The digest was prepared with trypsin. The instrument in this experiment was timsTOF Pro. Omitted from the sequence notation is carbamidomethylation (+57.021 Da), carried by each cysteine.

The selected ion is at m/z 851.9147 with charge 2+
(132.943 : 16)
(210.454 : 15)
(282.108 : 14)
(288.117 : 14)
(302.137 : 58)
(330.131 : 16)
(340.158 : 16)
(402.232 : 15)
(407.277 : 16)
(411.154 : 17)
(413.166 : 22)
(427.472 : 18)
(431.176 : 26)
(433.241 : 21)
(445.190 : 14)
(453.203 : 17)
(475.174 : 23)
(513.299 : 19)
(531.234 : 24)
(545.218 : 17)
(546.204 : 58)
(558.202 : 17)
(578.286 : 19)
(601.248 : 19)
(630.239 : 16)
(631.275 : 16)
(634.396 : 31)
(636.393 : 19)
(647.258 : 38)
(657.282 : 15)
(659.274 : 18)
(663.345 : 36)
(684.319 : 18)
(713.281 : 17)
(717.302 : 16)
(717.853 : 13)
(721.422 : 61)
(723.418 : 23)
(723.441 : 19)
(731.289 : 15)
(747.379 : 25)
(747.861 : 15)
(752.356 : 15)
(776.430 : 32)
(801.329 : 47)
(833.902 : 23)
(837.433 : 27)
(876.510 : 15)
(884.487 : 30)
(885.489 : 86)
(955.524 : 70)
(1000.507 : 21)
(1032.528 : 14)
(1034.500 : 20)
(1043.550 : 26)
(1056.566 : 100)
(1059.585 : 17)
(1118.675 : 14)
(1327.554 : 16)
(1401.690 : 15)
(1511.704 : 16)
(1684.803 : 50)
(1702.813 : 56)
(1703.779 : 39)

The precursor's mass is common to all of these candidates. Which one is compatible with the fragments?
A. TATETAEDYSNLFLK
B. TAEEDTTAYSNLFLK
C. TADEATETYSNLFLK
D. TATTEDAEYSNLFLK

B, which is TAEEDTTAYSNLFLK. Matched b and y fragment ions: 3 for A, 10 for B, 4 for C and 3 for D.

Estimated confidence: 99%
Peaks accounted for: {"302.137": "b_3", "330.131": "AEE internal", "413.166": "b_4-H2O", "431.176": "b_4", "546.204": "b_5", "634.396": "y_5", "647.258": "b_6", "721.422": "y_6", "801.329": "b_8-H2O", "884.487": "y_7", "955.524": "y_8", "1056.566": "y_9", "1401.690": "y_12", "1702.813": "parent"}